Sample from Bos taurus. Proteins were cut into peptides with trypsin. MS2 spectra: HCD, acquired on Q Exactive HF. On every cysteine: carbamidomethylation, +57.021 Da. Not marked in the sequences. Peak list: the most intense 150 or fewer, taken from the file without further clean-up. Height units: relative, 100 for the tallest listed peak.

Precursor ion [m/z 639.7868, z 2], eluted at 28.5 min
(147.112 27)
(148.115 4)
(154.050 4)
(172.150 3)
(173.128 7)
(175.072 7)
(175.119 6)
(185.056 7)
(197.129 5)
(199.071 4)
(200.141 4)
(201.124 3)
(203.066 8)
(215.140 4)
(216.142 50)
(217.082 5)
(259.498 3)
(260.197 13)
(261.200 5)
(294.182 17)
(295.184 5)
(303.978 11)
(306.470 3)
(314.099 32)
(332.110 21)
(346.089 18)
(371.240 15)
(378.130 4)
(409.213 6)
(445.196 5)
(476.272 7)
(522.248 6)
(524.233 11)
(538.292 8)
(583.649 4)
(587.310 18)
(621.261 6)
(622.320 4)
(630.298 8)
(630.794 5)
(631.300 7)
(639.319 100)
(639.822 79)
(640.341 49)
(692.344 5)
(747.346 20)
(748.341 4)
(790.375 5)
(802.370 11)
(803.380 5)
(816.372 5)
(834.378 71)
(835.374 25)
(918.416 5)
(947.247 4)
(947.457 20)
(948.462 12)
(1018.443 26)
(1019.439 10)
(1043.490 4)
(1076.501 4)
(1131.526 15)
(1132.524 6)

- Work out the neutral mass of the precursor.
  1277.559 Da, from (m/z − 1.00728) × 2.

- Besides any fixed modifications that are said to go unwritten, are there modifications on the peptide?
  No modifications to list.

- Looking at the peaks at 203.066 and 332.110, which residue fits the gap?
  The gap is 129.044, which matches glutamate (E), residue mass 129.043.

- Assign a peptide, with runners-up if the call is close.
  1) DSEISCSEPVR, probability 0.99

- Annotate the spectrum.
  y(7): 834.378
b(3)-H2O: 314.099
y(7) isotope: 835.374
b(3): 332.110
y(8): 947.457
y(6): 747.346
y(5): 587.310
y(3): 371.240
y(8) isotope: 948.462
b(2): 203.066
b(2)-H2O: 185.056
a(2): 175.072
int IS-CO: 173.128
y(1): 175.119
b(4): 445.196
int PV: 197.129
y(7)-H2O: 816.372
int SE: 217.082
int SE-H2O: 199.071
y(9): 1076.501
int IS: 201.124